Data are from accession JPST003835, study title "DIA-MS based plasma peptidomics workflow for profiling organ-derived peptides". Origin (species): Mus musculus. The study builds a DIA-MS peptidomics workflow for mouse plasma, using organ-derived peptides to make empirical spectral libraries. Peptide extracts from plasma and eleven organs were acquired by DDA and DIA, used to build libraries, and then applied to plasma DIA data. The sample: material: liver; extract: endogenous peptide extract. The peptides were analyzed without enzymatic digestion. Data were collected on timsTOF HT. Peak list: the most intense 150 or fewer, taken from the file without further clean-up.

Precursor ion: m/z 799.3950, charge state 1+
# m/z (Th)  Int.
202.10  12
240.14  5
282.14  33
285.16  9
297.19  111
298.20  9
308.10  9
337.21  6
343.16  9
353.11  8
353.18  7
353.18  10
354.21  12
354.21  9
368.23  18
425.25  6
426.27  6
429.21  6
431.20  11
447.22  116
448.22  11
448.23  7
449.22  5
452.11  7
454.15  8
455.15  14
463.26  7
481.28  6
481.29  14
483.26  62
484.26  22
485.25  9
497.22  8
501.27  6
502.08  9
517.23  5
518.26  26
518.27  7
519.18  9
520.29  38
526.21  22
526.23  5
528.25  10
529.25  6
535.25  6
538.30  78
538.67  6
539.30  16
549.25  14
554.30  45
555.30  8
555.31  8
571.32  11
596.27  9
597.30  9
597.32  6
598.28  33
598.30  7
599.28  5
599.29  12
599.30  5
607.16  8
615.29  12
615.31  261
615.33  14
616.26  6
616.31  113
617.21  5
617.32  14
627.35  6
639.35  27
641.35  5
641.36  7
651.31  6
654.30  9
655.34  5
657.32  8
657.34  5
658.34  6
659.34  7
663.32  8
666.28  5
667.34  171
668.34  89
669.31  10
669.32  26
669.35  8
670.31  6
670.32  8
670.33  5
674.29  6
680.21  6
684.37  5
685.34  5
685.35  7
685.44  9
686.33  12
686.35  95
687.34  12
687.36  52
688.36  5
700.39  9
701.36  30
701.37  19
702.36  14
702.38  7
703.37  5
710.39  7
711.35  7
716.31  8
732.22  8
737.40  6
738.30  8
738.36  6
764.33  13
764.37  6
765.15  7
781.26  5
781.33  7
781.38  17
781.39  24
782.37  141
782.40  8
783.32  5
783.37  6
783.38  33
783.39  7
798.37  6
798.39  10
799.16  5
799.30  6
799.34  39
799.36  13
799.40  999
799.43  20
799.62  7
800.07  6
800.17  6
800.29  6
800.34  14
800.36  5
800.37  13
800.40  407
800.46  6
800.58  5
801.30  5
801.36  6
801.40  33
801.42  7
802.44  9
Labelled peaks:
y4 447.22
y5 518.26
y6 615.31
y7 686.35
b3 282.14
b4 353.18
b5 481.28
b6 538.30
b7 667.34
y4-H2O 429.21
y6-H2O 597.30
y6-NH3 598.28
y7-NH3 669.32
b6-H2O 520.29
a7 639.35
parent-H2O 781.39
parent-NH3 782.37
parent 799.40
int. APA 240.14
int. PAK 297.19
int. PAKG 354.21
int. APAK 368.23
int. PAKGE 483.26
y4 M+1 448.22
y4 M+2 449.22
b6 M+1 539.30
y6-NH3 M+1 599.29
y6 M+1 616.31
b7 M+1 668.34
b7 M+2 669.35
y7-NH3 M+1 670.32
y7 M+1 687.36
y7 M+2 688.36
parent-H2O M+1 782.40
Top hit: (ac)-AAPAKGEN (99%)
Mass error: +0.7 ppm; Intensity explained: 64%; Bonds covered: 7 of 7; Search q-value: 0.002; Observed mass: 798.388 Da; Stretches of unproven order: none